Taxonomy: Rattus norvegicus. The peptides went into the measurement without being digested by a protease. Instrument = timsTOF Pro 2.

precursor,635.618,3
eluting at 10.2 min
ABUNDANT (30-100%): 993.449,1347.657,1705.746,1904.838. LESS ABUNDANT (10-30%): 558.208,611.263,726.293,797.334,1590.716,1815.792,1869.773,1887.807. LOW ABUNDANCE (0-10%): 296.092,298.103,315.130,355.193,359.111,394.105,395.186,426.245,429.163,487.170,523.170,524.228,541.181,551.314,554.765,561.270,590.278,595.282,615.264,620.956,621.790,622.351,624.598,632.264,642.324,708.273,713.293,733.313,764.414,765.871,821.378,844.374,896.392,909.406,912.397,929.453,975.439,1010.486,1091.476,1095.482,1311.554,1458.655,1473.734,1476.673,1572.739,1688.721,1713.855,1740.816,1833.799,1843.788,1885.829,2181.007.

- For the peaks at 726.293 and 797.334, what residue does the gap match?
  Peak-to-peak difference 71.041; matches alanine (A), residue mass 71.037.

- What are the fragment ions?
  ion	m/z
y3+ +TKM(+15.99)	395.186
y4+ +E	524.228
y5+ +S	611.263
y6+ +D	726.293
y7+ +A	797.334
y8+ +V	896.392
y9+ +P	993.449
y10++ +K	561.270
y12+ +PE	1347.657
y13+ +E	1476.673
y14+ +N	1590.716
y15+ +D	1705.746
y16+ +Q	1833.799
b3+ +AQD	315.130
b4+ +N	429.163
b5+ +E	558.208
b8+ +PEK	912.397
b10++ +PV	554.765
b11++ +A	590.278
y6-H2O+	708.273
y9-CH4SO+	929.453
y9-H2O+	975.439
y13-H2O+	1458.655
y14-H2O+	1572.739
y15-NH3+	1688.721
y15-H2O++	844.374
y16-H2O+	1815.792
b3-NH3+	298.103
b5-NH3+	541.181
b10-NH3+	1091.476
p+	1904.838
internal PEK	355.193
internal DNE	359.111
internal QDNE	487.170
internal PEKPV	551.314
internal PEKPVA	622.351

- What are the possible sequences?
  AQDNEPEKPVADSETKM(+15.99) 99%

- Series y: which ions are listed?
  y3, y4, y5, y6, y7, y8, y9, y10, y12, y13, y14, y15 and y16.